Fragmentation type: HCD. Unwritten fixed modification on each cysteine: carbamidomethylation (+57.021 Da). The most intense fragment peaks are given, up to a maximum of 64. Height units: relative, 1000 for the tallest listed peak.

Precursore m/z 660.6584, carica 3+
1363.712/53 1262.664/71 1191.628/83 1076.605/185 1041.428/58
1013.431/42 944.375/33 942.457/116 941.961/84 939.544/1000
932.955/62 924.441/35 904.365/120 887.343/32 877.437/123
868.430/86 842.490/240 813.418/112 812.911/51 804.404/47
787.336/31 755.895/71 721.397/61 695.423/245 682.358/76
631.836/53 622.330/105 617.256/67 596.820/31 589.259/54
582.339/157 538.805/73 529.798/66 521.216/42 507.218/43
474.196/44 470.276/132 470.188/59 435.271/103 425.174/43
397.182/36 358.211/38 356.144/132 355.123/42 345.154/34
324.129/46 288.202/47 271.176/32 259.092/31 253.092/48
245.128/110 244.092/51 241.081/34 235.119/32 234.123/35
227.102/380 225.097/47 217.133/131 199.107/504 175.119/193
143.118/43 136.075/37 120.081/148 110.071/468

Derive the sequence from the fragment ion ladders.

The precursor is at m/z 660.6584, its charge is 3+, and its neutral mass is 1978.953 Da.

y ladder (C-terminus first), start = water + proton (19.018):
y1 175.119: +156.101 = R
y2 288.202: +113.083 = L/I
y3 435.271: +147.069 = F
y4 582.339: +147.068 = F
y5 695.423: +113.084 = L/I
y6 842.490: +147.067 = F
y7 939.544: +97.054 = P
y8 1076.605: +137.061 = H
y9 1191.628: +115.023 = D
y10 1262.664: +71.036 = A
y11 1363.712: +101.048 = T
From the final y ion to the whole peptide (MH+): 616.25 = a stretch of undetermined residues

b ladder, starting at 1.007 for a proton, read from the N-terminus:
b2 227.102: +226.095 = perhaps E + P (order unknown)
b3 356.144: +129.042 = E
b4 470.188: +114.044 = N
b5 617.256: +147.068 = F
b 904.365: +287.109 = perhaps T + W (order unknown)
b 1041.428: +137.063 = H

Partial sequence: [gap 226.095]ENFTADHPFLFFLR. I and L are not distinguished.

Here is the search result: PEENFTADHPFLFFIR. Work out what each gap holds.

- PE: calculated 226.095, observed 226.095
The whole peptide comes to 1978.958 Da, against 1978.953 measured.

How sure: high, 99%
Assignments:
- H immonium, 110.07
- F immonium, 120.08
- y1, 175.12
- a2, 199.11
- int PF-CO, 217.13
- int DH-CO, 225.10
- b2, 227.10
- int HP, 235.12
- int EE-H2O, 241.08
- int EN, 244.09
- int PF, 245.13
- int DH, 253.09
- int EE, 259.09
- y2-NH3, 271.18
- y2, 288.20
- int ADH, 324.13
- b3, 356.14
- int PFL, 358.21
- int TADH, 425.17
- y3, 435.27
- b4, 470.19
- y7++, 470.28
- b9++, 521.22
- y8++, 538.81
- y4, 582.34
- a5, 589.26
- b5, 617.26
- y10++, 631.84
- y11++, 682.36
- y5, 695.42
- y12++, 755.90
- y13-NH3++, 804.40
- y13++, 812.91
- y6, 842.49
- y14-H2O++, 868.43
- y14++, 877.44
- b8-NH3, 887.34
- b8, 904.37
- y15-H2O++, 932.96
- y7, 939.54
- y15++, 941.96
- y15++ iso1, 942.46
- a9, 1013.43
- b9, 1041.43
- y8, 1076.61
- y9, 1191.63
- y10, 1262.66
- y11, 1363.71